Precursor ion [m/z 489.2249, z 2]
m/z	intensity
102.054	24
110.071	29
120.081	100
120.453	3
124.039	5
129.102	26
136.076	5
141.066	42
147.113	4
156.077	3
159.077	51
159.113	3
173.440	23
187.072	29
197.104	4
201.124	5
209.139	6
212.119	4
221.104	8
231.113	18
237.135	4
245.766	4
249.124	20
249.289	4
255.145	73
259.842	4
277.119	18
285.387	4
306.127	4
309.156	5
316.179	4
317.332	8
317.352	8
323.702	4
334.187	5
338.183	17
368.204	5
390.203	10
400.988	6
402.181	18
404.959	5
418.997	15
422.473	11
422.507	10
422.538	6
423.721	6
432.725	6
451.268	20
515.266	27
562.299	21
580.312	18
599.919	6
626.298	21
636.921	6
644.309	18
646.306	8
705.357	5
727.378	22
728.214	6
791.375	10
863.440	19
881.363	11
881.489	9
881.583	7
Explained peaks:
mz,ion
255.145,y2 +HV
402.181,y3 +M[Oxidation]
515.266,y4 +L
644.309,y5 +E
791.375,y6 +F
187.072,b2 +GE
237.135,y2-H2O
338.183,y3-CH4SO
451.268,y4-CH4SO
580.312,y5-CH4SO
626.298,y5-H2O
727.378,y6-CH4SO
159.077,a2
249.124,int EF-CO
277.119,int EF
390.203,int FEL
110.071,immonium H
120.081,immonium F
Best candidate: GEFELM[Oxidation]HV
Assignment confidence: secure
Elemental formula: C43H64N10O14S; Monoisotopic mass: 976.4324 Da; Error: +2.9 ppm; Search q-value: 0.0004; From protein: Pre-mRNA-splicing factor 38A (PRPF38A, Q8NAV1); Protein positions: 137-144; Species: Homo sapiens; Order not fixed by the main ion series: G1-E2, H7-V8

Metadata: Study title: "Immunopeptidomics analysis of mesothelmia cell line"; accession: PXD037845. The sample comes from Homo sapiens. Which protease was used? None; the peptides were measured undigested. The instrument used was Orbitrap Fusion.